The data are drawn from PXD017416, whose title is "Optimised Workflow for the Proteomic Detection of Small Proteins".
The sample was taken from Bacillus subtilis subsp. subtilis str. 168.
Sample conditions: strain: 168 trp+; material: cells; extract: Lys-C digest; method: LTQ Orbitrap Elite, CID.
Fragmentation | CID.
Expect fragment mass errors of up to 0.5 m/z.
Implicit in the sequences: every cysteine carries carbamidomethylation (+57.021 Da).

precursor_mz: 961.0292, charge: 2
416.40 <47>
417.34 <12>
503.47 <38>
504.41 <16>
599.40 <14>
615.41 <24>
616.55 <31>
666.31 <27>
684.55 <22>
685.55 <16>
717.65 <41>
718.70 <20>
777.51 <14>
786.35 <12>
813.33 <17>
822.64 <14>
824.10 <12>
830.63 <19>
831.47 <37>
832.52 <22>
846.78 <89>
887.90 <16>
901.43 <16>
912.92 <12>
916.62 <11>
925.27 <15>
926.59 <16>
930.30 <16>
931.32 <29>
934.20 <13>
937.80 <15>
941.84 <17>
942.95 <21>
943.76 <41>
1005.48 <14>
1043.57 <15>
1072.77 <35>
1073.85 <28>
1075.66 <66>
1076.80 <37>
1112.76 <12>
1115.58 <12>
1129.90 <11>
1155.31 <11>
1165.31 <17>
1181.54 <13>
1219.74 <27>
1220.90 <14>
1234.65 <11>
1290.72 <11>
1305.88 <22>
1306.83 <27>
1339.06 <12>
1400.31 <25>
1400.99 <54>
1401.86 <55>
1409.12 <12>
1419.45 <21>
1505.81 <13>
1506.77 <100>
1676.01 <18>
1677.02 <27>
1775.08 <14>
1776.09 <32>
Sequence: [+43.0058]-LVEETSFLIETLSGLVK (85%)
Calculated monoisotopic mass: 1920.0456 Da
Error: -0.9 ppm
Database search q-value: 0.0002
Source protein: Diaminopimelate epimerase (dapF, O32114)
Species: Bacillus subtilis
Measured neutral mass: 1920.044 Da
Stretches of unproven order: L1-T5, G14-L15
Fragment matches: y4 (416.40) | y5 +S (503.47) | y6 +L (616.55) | y7 +T (717.65) | y8 +E (846.78) | y10 +LI (1072.77) | y11 +F (1219.74) | y12 +S (1306.83) | b5 (615.41) | b9 (1075.66) | b11 +ET (1305.88) | b13 +LS (1505.81) | b15 +GL (1676.01) | b16 +V (1775.08) | y6-NH3 (599.40) | b6-H2O (684.55) | b7-H2O (831.47) | y4 M+1 (417.34) | y5 M+1 (504.41) | y7 M+1 (718.70) | b7-H2O M+1 (832.52) | y10 M+1 (1073.85) | b9 M+1 (1076.80) | y11 M+1 (1220.90)